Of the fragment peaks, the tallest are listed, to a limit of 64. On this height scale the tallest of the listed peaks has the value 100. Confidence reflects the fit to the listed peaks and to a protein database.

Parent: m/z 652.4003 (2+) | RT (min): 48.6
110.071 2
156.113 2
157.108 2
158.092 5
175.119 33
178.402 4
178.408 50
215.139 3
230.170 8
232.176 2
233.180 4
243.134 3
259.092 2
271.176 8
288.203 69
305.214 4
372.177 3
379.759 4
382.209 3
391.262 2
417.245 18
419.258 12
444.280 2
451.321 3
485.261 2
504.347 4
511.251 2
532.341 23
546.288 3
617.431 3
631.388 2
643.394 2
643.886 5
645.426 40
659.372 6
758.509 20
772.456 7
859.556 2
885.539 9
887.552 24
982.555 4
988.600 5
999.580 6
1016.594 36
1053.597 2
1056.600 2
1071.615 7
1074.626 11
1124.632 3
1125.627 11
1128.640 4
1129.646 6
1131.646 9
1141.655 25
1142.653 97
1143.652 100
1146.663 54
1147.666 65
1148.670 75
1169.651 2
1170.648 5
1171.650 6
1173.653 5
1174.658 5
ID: (+304.21)-NLLLEEIR, 99%
Modified residues: a TMTpro tag on the N-terminus
Matched intensity: 37%
Cleavages seen: 7 of 7
Measured neutral mass: 1302.786 Da
Order taken from the database: none
Matched peaks:
110.071 2 ?
156.113 2 ?
157.108 2 y1-H2O
158.092 5 y1-NH3
175.119 33 y1
178.402 4 ?
178.408 50 ?
215.139 3 ?
230.170 8 ?
232.176 2 ?
233.180 4 ?
243.134 3 ?
259.092 2 ?
271.176 8 y2-NH3
288.203 69 y2
305.214 4 tag ion
372.177 3 LEE internal
379.759 4 ?
382.209 3 ?
391.262 2 a1
417.245 18 y3
419.258 12 b1
444.280 2 ?
451.321 3 ?
485.261 2 LLEE internal
504.347 4 a2
511.251 2 ?
532.341 23 b2
546.288 3 y4
617.431 3 a3
631.388 2 ?
643.394 2 prec-H2O++
643.886 5 prec-NH3++
645.426 40 b3
659.372 6 y5
758.509 20 b4
772.456 7 y6
859.556 2 a5
885.539 9 y7
887.552 24 b5
982.555 4 ?
988.600 5 a6
999.580 6 ?
1016.594 36 b6
1053.597 2 ?
1056.600 2 ?
1071.615 7 ?
1074.626 11 ?
1124.632 3 ?
1125.627 11 ?
1128.640 4 ?
1129.646 6 ?
1131.646 9 ?
1141.655 25 ?
1142.653 97 ?
1143.652 100 ?
1146.663 54 ?
1147.666 65 ?
1148.670 75 ?
1169.651 2 ?
1170.648 5 ?
1171.650 6 ?
1173.653 5 ?
1174.658 5 ?

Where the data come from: Sample organism: Homo sapiens. The sample was digested using trypsin. Fragmentation by HCD; spectra measured on Orbitrap Fusion Lumos.